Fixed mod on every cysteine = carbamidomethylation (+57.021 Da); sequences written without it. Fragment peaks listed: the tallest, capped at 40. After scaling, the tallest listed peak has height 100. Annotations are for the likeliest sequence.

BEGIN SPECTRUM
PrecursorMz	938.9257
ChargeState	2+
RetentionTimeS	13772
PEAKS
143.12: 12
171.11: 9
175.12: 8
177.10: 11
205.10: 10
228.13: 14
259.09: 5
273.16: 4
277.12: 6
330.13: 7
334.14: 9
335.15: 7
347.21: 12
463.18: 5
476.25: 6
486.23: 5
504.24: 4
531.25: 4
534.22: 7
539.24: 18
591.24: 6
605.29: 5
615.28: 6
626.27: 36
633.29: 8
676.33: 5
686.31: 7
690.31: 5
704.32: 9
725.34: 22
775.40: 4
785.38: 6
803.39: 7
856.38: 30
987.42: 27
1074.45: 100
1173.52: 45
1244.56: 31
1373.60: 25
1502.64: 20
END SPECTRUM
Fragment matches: 1074.45 y9; 1173.52 y10; 626.27 y5; 1244.56 y11; 856.38 y7; 987.42 y8; 1373.60 y12; 725.34 y6; 1502.64 y13; 539.24 y4; 228.13 b3; 143.12 a2; 177.10 int. GF-CO; 205.10 int. GF; 334.14 int. GFE; 171.11 b2; 704.32 b7; 633.29 b6; 175.12 y1; 335.15 y2; 803.39 b8; 686.31 b7-H2O; 330.13 int. EEA; 615.28 b6-H2O; 476.25 a5; 277.12 int. FE; 785.38 b8-H2O; 486.23 b5-H2O; 676.33 a7; 463.18 int. GFEE; 259.09 int. EE; 605.29 a6; 504.24 b5; 775.40 a8
Proposed peptide: GIGFEEAVSMMVSGFCR (99%)
PTMs: only the fixed ones
Elemental formula: C80H125N21O25S3
Calculated monoisotopic mass: 1875.8318 Da
Explained intensity: 93%
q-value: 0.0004
Precursor neutral mass: 1875.837 Da
Order not fixed by the main ion series: G1-I2, G14-F15

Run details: Sample details: organism: Synechococcus; treatment: cyanophage infection. Enzyme: trypsin. The spectra come from Q Exactive, and fragmentation was by HCD.